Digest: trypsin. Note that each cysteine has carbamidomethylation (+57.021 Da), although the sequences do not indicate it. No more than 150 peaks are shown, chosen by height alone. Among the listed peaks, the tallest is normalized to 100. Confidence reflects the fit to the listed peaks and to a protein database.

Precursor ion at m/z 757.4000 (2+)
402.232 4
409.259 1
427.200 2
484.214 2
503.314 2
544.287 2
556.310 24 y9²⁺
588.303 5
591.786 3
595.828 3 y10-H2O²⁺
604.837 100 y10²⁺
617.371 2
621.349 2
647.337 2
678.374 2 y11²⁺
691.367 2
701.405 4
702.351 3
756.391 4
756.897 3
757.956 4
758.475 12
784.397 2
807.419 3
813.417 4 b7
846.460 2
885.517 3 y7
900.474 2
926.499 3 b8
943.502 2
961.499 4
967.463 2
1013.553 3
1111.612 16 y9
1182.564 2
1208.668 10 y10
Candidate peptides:
- ASFPPEK(prop)LADNIR | 90%
Theoretical neutral mass: 1512.7936 Da | Explained intensity: 67% | Bonds covered: 6 of 12 | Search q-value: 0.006 | Precursor neutral mass: 1512.785 Da